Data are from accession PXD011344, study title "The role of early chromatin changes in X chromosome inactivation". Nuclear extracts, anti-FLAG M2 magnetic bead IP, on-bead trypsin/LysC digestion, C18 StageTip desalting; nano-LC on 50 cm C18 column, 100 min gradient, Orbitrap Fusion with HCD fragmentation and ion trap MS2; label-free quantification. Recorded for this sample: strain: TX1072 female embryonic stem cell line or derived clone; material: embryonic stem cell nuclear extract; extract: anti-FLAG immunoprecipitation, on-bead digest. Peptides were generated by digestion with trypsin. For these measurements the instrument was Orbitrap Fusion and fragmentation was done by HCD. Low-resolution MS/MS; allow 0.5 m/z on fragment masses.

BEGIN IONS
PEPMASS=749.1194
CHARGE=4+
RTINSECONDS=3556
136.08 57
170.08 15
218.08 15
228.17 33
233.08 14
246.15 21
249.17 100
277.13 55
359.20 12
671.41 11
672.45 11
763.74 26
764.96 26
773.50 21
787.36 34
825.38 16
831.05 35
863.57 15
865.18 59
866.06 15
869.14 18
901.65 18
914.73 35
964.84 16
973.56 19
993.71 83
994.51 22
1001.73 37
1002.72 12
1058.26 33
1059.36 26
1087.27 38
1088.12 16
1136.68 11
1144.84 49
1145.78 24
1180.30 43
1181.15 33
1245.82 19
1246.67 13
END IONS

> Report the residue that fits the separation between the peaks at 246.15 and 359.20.
The gap equals 113.05 and corresponds to leucine or isoleucine (L/I), which has a residue mass of 113.08.

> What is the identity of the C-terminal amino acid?
K = lysine.

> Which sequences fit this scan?
YIINMADGNGNTALHYSVSHSNFQIVK, secure

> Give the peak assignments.
246.15  y2
359.20  y3
773.50  y13 2+
865.18  y15 2+
1001.73  y18 2+
1058.26  y19 2+
1087.27  y20 2+
1144.84  y21 2+
763.74  y21 3+
1180.30  y22 2+
831.05  y23 3+
869.14  y24 3+
277.13  b2
228.17  y2-H2O
249.17  a2
787.36  y22 3+ or b22 3+
1245.82  y23 2+ or y11
136.08  imm(Y)

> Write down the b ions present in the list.
b2.

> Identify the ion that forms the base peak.
The ion a2 gives the peak at m/z 249.17; it corresponds to the first 2 residues (YI), charge 1+, minus CO.

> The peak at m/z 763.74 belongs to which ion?
m/z 763.74 is y21 3+: the last 21 residues (DGNGNTALHYSVSHSNFQIVK), charge 3+.